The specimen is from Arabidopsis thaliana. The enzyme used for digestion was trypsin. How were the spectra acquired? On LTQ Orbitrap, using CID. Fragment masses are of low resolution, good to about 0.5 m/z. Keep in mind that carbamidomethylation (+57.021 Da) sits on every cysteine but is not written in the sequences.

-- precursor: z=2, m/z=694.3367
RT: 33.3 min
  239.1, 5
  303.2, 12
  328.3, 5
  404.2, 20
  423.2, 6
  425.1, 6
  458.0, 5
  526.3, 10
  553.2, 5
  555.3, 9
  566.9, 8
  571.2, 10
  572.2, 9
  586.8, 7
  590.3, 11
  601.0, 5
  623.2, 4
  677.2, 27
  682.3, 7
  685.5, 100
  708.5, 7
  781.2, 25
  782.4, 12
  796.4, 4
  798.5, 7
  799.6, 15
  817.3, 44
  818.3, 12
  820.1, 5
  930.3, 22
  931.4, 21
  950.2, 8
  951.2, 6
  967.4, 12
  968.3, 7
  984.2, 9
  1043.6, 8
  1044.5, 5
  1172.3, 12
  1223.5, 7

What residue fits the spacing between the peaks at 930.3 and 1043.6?
Measured gap 113.3 versus residue mass 113.1: a match to leucine or isoleucine (L/I).

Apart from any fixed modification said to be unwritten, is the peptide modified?
Yes, report oxidation on M11.

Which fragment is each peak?
y2 303.2, y3 404.2, y4 590.3, y6 817.3, y7 930.3, y8 1043.6, y9++ 586.8, b5 571.2, b7 798.5, b3-NH3 328.3, b5-H2O 553.2, b8-NH3 967.4, precursor-H2O++ 685.5, y6 iso1 818.3, b8-NH3 iso1 968.3, y8 iso1 1044.5

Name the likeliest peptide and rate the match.
TNELLNLWTHM[Oxidation] (confident, 98%)

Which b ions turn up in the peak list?
b5 and b7.